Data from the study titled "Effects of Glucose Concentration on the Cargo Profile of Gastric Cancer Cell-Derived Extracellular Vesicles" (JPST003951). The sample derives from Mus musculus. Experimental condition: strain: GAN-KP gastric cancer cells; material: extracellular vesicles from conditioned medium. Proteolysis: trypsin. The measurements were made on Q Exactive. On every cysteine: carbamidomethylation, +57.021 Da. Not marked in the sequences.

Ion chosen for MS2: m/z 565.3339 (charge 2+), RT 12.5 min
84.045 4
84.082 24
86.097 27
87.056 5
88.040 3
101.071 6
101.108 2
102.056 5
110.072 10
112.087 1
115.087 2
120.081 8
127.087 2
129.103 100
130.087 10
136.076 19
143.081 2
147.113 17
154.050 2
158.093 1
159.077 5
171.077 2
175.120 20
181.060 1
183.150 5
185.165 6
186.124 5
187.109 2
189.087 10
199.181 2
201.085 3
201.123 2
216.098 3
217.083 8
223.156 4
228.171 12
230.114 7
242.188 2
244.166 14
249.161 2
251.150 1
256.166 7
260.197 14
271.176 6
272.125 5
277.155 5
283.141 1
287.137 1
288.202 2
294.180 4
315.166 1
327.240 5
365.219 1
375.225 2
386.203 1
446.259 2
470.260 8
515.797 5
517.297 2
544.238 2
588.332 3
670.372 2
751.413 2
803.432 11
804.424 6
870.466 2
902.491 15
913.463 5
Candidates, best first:
- VKVSQAAADLK (99%)
Mods: none
Molecular formula: C49H88N14O16
Calculated monoisotopic mass: 1128.6503 Da
Precursor mass error: +2.6 ppm
Bond coverage: 9 of 10
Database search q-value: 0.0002
Protein: Guanine nucleotide-binding protein G(I)/G(S)/G(O) subunit gamma-5 (Gng5, Q80SZ7)
Location: 26-36
Precursor neutral mass: 1128.653 Da
Peak identities: 84.045 imm. Q-NH3, 84.082 imm. K-NH3, 86.097 imm. L/I, 88.040 imm. D, 101.071 imm. Q, 101.108 imm. K, 129.103 y1-H2O, 130.087 y1-NH3, 147.113 y1, 228.171 b2, 242.188 y2-H2O, 260.197 y2, 315.166 int VSQ, 327.240 b3, 375.225 y3, 386.203 int VSQA, 446.259 y4, 515.797 y10++, 517.297 y5, 588.332 y6, 803.432 y8, 870.466 b9, 902.491 y9